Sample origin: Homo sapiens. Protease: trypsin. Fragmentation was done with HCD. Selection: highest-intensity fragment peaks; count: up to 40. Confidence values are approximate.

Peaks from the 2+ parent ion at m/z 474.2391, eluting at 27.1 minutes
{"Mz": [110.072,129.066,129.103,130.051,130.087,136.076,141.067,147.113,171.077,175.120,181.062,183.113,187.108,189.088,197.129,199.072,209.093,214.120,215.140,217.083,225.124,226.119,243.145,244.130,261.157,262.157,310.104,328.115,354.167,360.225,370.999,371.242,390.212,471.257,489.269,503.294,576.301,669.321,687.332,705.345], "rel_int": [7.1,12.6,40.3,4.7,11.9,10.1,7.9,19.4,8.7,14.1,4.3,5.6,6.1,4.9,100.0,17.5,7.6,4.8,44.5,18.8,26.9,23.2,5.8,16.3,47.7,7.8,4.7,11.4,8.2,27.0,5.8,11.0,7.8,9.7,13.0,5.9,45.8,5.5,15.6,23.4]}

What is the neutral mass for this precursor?
The calculation (m/z − 1.00728) × 2 returns 946.464 Da.

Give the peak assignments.
y1 +K = 147.113 | y2 +N = 261.157 | y3 +V = 360.225 | y4 +E = 489.269 | y5 +S = 576.301 | y6 +E = 705.345 | y1-H2O = 129.103 | y1-NH3 = 130.087 | y2-H2O = 243.145 | y2-NH3 = 244.130 | y4-H2O = 471.257 | b2-H2O = 225.124 | b3-H2O = 354.167 | a2 = 215.140 | int(ES-CO) = 189.088 | int(ES-H2O) = 199.072 | int(VN) = 214.120 | int(ES) = 217.083

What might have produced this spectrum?
ELESEVNK
Reliability: very strong, 99%

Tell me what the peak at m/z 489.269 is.
The peak at m/z 489.269 is assigned to y4, which represents the last 4 residues (EVNK), charge 1+.